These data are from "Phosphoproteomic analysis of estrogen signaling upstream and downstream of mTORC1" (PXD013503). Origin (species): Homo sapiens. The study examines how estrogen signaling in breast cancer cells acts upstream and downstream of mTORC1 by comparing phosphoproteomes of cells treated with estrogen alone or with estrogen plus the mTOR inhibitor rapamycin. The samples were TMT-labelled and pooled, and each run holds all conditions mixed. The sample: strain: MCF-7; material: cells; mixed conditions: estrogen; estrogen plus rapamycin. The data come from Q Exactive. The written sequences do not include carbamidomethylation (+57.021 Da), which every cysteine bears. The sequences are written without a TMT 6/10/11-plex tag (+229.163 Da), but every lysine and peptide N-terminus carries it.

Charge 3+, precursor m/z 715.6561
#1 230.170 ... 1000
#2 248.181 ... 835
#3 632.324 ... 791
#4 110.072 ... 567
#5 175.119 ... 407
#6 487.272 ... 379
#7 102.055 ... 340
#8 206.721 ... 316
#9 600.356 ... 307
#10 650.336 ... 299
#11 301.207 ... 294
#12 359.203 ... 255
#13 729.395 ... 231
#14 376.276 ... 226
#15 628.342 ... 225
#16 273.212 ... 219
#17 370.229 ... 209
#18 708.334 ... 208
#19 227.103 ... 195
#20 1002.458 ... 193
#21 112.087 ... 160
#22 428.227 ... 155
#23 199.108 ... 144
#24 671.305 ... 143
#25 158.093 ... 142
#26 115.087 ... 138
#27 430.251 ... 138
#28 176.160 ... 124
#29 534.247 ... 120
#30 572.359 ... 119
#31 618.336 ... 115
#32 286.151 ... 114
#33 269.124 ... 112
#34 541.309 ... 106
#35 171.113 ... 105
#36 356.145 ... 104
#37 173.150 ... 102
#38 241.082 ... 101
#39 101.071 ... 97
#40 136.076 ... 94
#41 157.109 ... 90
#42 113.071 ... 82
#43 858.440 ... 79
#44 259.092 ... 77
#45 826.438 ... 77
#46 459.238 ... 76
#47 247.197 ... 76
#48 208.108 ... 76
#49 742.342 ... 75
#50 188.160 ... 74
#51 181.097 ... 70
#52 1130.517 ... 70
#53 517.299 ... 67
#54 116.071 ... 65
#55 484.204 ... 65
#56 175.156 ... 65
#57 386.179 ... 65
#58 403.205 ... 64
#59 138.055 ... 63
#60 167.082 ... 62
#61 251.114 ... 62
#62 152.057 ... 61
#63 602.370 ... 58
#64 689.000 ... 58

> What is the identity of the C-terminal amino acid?
R, that is, arginine.

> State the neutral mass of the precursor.
From (m/z − 1.00728) × 3 we get 2143.946 Da.

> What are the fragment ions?
230.170	cleaved tag
632.324	b4-H3PO4
110.072	imm. H
175.119	y1
102.055	imm. E
301.207	b1
273.212	a1
370.229	b2-H3PO4
708.334	y12++
1002.458	y9
112.087	imm. R-NH3
671.305	y6
158.093	y1-NH3
534.247	y5
101.071	imm. Q
136.076	imm. Y
157.109	y1-H2O
459.238	b6-H3PO4++
742.342	y7
1130.517	y10
517.299	b3-H3PO4
386.179	y4-NH3
403.205	y4

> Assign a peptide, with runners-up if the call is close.
AS[Phospho]FDERQPYAHMNGGR (0.99)

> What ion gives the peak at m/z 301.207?
mz=301.207; ion=b1; description=the first residue (A), charge 1+

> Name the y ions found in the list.
y1, y4, y5, y6, y7, y9, y10 and y12.